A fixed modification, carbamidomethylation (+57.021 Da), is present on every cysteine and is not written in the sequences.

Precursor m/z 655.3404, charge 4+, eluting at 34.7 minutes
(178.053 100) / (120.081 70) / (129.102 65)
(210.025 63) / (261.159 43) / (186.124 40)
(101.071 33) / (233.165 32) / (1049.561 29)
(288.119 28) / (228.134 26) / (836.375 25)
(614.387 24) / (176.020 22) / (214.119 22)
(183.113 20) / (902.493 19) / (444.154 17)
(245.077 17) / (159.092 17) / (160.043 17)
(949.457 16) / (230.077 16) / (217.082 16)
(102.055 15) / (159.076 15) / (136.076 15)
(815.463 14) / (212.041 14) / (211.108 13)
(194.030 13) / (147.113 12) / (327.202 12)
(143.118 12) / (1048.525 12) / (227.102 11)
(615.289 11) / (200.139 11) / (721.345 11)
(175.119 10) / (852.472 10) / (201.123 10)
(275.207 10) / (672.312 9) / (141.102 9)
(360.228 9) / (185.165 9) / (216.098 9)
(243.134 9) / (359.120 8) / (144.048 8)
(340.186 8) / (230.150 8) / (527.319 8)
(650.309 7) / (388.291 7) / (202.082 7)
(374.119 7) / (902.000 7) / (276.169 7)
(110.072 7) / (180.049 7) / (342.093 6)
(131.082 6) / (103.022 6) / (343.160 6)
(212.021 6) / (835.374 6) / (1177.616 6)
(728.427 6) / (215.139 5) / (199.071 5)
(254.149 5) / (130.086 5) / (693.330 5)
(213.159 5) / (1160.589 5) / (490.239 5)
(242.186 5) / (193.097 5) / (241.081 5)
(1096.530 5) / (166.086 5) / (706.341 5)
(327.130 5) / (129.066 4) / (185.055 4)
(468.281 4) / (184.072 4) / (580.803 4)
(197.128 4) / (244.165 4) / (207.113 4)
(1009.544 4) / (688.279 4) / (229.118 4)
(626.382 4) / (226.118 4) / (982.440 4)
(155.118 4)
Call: INDEESQVGKIEVQFSSNPELKK - very strong, 99%
PTMs: none
Molecular formula: C113H184N30O41
Theoretical neutral mass: 2617.3235 Da
Precursor error: +3.4 ppm
Backbone bonds with an ion: 15 of 22
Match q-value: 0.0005
Order taken from the database: I1-N2, G9-V13, P19-E20
Marked peaks:
* 101.071 = imm. Q
* 102.055 = imm. E
* 120.081 = imm. F
* 129.102 = y1-H2O
* 130.086 = y1-NH3
* 147.113 = y1
* 200.139 = a2
* 211.108 = b2-NH3
* 228.134 = b2
* 275.207 = y2
* 340.186 = internal PEL
* 343.160 = b3
* 359.120 = internal NDE
* 374.119 = internal DEE
* 388.291 = y3
* 468.281 = internal PELK
* 580.803 = y10-NH3++
* 614.387 = y5
* 688.279 = b6
* 728.427 = y6
* 815.463 = y7
* 852.472 = y15++
* 902.000 = y16++
* 902.493 = y8
* 1009.544 = y18++
* 1049.561 = y9
* 1160.589 = y10-NH3
* 1177.616 = y10

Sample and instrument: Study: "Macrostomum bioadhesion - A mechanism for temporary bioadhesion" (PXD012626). Sample source (organism): Macrostomum lignano. Sample conditions: strain: DV1; material: adhesive footprints. Peptides were generated by digestion with trypsin. The mass spectrometer used was Q Exactive, with HCD as the fragmentation method.